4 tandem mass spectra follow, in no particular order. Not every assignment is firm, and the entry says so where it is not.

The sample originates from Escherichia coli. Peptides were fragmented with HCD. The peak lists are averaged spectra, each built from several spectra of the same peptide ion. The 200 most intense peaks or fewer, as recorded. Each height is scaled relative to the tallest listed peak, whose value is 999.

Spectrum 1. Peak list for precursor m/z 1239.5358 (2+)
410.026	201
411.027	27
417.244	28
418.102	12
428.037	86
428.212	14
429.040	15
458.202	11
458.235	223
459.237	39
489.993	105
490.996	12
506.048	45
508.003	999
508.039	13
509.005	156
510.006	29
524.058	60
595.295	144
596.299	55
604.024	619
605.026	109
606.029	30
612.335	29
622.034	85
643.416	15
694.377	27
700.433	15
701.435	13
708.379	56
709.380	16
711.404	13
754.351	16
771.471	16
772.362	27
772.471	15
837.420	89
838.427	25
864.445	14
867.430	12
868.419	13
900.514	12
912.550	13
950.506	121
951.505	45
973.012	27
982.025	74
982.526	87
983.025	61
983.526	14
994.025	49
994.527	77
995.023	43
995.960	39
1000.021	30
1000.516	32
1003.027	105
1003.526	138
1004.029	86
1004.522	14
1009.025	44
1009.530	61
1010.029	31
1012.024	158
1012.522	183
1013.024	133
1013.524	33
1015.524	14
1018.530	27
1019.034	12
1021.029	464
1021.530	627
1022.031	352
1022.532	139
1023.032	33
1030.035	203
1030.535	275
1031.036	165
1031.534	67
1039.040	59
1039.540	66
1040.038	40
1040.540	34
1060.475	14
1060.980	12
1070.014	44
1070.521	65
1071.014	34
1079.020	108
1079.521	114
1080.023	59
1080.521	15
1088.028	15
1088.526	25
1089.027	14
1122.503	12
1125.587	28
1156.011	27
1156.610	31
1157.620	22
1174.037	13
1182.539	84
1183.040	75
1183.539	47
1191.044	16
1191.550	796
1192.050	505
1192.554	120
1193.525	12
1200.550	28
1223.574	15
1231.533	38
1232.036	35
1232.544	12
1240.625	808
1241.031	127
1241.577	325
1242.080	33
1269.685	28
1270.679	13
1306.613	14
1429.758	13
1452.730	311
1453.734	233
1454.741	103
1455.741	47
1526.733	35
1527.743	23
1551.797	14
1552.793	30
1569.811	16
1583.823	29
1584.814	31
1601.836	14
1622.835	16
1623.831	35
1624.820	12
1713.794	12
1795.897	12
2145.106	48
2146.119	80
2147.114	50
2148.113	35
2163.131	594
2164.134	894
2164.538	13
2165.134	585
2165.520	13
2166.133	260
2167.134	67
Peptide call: VYEYNADSASC[Carbamidomethyl]HT[Phospho]EAGLILER
P(correct): 85%
Backbone bonds with an ion: 5 of 20
Ions assigned:
417.244  y3
643.416  y5
700.433  y6
701.435  y6 M+1
771.471  y7
772.471  y7 M+1
900.514  y8

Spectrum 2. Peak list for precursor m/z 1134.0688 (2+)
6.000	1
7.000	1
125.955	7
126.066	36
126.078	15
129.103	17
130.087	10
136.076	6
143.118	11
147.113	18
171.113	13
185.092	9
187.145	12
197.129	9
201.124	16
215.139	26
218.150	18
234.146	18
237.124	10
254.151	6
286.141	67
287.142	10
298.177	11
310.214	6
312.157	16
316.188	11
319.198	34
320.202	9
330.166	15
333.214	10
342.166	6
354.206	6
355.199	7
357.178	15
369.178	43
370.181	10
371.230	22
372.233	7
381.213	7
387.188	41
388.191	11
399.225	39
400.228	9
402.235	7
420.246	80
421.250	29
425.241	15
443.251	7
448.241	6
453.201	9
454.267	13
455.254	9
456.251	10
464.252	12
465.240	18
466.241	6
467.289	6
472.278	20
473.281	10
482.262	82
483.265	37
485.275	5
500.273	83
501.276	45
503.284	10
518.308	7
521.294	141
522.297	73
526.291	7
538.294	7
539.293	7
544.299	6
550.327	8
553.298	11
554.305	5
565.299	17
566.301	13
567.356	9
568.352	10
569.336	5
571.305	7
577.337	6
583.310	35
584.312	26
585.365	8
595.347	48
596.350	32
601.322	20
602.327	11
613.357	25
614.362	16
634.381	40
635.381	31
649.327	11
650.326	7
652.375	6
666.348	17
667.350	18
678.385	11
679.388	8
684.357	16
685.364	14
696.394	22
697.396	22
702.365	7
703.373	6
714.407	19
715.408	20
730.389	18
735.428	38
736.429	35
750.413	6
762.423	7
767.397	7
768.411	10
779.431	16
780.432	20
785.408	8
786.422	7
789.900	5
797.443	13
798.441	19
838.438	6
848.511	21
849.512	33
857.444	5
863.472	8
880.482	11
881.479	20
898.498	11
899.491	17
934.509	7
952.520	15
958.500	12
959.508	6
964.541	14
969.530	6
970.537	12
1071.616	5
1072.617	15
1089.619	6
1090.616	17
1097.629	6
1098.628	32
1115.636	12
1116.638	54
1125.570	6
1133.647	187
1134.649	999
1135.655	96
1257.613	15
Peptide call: VVYRPDIN[Deamidated]QGNYLTANDVSK
P(correct): 80%
Runners-up: VVYRPDINQGN[Deamidated]YLTANDVSK (10%)
Ions assigned for the leading candidate:
129.103  y1-H2O
130.087  y1-NH3
136.076  imm Y
147.113  y1
234.146  y2
316.188  y3-NH3
333.214  y3
448.241  y4
518.308  b4
730.389  b6
767.397  b13²⁺
958.500  b8
959.508  b8 M+1
1257.613  b11

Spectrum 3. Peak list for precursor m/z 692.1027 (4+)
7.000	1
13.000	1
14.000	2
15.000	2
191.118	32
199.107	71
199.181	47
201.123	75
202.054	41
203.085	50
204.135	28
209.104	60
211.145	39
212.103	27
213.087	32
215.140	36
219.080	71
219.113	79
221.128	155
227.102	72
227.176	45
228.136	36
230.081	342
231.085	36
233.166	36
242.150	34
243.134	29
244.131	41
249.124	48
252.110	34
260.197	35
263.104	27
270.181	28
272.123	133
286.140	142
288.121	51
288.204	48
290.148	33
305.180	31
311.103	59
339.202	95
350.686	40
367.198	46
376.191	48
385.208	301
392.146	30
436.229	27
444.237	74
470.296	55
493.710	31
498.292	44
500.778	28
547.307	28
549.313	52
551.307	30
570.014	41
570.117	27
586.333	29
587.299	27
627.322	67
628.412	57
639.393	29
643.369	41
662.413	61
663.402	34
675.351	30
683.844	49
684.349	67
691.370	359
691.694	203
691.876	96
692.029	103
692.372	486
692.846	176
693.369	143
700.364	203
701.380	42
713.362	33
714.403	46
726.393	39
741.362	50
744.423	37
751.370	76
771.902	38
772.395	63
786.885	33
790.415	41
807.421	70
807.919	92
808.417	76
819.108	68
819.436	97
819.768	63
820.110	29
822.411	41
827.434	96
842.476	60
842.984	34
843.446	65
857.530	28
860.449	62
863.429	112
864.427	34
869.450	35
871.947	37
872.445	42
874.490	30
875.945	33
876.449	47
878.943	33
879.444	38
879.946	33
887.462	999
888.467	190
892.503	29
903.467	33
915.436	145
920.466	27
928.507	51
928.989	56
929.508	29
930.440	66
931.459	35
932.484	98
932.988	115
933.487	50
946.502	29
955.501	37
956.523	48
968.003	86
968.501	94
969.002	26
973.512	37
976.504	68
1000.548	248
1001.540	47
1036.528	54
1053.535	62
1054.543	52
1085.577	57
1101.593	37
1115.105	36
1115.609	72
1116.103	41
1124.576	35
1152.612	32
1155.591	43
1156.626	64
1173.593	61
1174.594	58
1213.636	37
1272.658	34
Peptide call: YM[Oxidation]PESMDIVHYVDKLDGKPLLTGK
P(correct): 50%
Runners-up: YMPESM[Oxidation]DIVHYVDKLDGKPLLTGK (10%)
Ions assigned for the leading candidate:
201.123  y4-NH3²⁺
204.135  y2
305.180  y3
311.103  b2
628.412  y6
713.362  b18³⁺
819.108  y22³⁺
819.436  y22³⁺ M+1
819.768  y22³⁺ M+2
820.110  y22³⁺ M+3
842.476  y15²⁺
842.984  y15²⁺ M+1
1115.105  y20²⁺
1115.609  y20²⁺ M+1
1116.103  y20²⁺ M+2
1272.658  b22-H2O²⁺

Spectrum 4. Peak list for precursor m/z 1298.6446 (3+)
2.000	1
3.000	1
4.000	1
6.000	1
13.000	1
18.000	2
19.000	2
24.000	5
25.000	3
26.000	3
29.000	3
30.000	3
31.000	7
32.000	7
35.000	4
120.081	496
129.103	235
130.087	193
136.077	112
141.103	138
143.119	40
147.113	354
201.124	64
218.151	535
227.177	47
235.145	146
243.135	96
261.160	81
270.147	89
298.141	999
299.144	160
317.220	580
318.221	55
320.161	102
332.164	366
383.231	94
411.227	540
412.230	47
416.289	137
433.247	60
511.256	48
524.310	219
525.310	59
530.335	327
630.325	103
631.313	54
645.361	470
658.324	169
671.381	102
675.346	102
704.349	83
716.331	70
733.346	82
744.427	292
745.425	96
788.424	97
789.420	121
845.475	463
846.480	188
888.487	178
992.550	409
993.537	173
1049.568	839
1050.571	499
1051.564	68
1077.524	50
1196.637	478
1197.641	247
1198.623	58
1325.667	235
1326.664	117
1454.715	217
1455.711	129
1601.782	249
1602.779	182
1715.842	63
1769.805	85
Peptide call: YVGLN[Deamidated]GAIVGMTTFGESAPAELLFEEFGFTVDNVVAK
P(correct): 99%
Backbone bonds with an ion: 18 of 36
Ions assigned:
120.081  imm F
129.103  y1-H2O
130.087  y1-NH3
136.077  imm Y
147.113  y1
201.124  y2-NH3
218.151  y2
227.177  int(LL)
235.145  a2
243.135  int(EL)
261.160  int(LF)
298.141  int(PAE)
299.144  int(PAE) M+1
317.220  y3
318.221  y3 M+1
320.161  b3
411.227  int(PAEL)
412.230  int(PAEL) M+1
416.289  y4
433.247  b4
524.310  int(PAELL)
525.310  int(PAELL) M+1
530.335  y5
645.361  y6
658.324  b7-H2O
671.381  int(PAELLF)
744.427  y7
745.425  y7 M+1
789.420  b8
845.475  y8
846.480  y8 M+1
888.487  b9
992.550  y9
993.537  y9 M+1
1049.568  y10
1050.571  y10 M+1
1051.564  y10 M+2
1196.637  y11
1197.641  y11 M+1
1325.667  y12
1326.664  y12 M+1
1454.715  y13
1455.711  y13 M+1
1601.782  y14
1602.779  y14 M+1